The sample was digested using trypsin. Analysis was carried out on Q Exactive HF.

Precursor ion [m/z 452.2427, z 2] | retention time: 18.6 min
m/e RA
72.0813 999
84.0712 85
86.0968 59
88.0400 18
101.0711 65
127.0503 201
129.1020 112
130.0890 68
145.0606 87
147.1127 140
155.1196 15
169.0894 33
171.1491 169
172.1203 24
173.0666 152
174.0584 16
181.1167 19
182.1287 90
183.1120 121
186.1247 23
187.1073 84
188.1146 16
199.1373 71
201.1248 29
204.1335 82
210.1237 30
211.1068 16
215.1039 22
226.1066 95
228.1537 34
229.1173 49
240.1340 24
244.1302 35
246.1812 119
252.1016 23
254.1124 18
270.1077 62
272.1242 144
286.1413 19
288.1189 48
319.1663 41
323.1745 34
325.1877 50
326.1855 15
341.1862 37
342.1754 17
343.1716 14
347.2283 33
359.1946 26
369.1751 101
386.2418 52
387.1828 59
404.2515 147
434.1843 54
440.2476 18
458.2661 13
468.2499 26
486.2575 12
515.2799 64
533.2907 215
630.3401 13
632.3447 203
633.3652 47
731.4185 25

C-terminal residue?
Lysine, symbol K.

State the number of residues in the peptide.
9 amino acid residues.

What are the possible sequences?
GDVVEGTVK
Confidence in the match: 99%

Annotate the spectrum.
72.0813: imm(V); 88.0400: imm(D); 129.1020: y1-H2O; 145.0606: a2; 147.1127: y1; 183.1120: TV-H2O internal; 187.1073: DV-CO internal; 201.1248: TV internal; 211.1068: VE-H2O internal; 215.1039: DV internal; 229.1173: VE internal; 244.1302: a3; 246.1812: y2; 254.1124: b3-H2O; 270.1077: EGT-H2O internal; 272.1242: b3; 286.1413: VEG internal; 288.1189: EGT internal; 347.2283: y3; 386.2418: y4-H2O; 404.2515: y4; 515.2799: y5-H2O; 533.2907: y5